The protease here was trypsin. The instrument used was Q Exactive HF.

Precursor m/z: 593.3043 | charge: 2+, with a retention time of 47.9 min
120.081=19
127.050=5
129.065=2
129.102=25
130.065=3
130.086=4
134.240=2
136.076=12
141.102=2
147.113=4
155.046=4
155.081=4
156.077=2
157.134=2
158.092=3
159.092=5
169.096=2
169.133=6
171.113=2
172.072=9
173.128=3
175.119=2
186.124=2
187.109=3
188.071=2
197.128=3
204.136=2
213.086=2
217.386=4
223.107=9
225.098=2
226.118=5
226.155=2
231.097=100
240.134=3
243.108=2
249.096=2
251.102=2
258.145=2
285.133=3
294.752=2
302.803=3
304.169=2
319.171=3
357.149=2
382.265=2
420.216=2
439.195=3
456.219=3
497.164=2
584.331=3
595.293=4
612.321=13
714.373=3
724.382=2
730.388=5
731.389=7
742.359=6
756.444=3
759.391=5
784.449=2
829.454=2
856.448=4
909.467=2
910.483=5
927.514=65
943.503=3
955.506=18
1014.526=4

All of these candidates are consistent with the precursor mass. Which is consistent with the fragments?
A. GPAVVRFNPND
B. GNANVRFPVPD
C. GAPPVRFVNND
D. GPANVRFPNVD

B, i.e. GNANVRFPVPD.

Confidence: confident
Matched peaks: imm F 120.081 | b2-NH3 155.046 | internal-PV-CO 169.133 | b2 172.072 | internal-PV 197.128 | y2-H2O 213.086 | b3-H2O 225.098 | y2 231.097 | b3 243.108 | b4 357.149 | b8-NH3++ 420.216 | b5-NH3 439.195 | b5 456.219 | b6-NH3 595.293 | b6 612.321 | y6 730.388 | a7 731.389 | b7-NH3 742.359 | b7 759.391 | y7 829.454 | b8 856.448 | a9 927.514 | y8 943.503 | b9 955.506 | y9 1014.526